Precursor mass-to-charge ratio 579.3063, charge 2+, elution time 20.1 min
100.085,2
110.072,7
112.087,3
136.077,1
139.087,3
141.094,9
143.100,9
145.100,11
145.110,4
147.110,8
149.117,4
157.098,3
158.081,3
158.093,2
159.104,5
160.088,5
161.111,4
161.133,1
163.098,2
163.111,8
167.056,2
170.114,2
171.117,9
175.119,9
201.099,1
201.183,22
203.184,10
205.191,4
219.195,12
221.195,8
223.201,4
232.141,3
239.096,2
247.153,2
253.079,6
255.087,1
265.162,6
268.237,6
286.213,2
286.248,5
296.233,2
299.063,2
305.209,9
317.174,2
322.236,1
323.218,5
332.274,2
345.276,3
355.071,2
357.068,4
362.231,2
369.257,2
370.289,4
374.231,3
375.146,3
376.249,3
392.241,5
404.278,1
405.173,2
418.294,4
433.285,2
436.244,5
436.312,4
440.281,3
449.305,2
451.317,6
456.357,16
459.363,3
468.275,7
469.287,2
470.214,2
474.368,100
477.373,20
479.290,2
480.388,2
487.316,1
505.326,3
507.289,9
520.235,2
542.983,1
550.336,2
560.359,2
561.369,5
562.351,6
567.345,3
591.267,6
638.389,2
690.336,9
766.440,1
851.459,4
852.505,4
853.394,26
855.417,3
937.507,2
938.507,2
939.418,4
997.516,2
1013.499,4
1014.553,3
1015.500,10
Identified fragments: 175.12 -> y(1) +R, 232.14 -> y(2) +G, 520.24 -> y(4) +QC[Carbamidomethyl], 591.27 -> y(5) +A, 690.34 -> y(6) +V, 468.28 -> b(1) +[iTRAQ8plex]-Y, 567.35 -> b(2) +V, 638.39 -> b(3) +A, 766.44 -> b(4) +Q, 158.09 -> y(1)-NH3, 375.15 -> y(3)-NH3, 440.28 -> a(1), 112.09 -> imm R-NH3, 136.08 -> imm Y
Peptide call: [iTRAQ8plex]-YVAQC[Carbamidomethyl]GR 90%
Monoisotopic mass: 1156.5966 Da
Backbone bonds with an ion: 6 of 6
Residues whose order the peaks leave open: none

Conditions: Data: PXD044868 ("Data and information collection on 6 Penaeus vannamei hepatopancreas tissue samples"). Sample origin: Penaeus vannamei. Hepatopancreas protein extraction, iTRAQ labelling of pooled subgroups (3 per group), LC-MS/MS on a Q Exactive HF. Protease: trypsin. MS used: Q Exactive HF.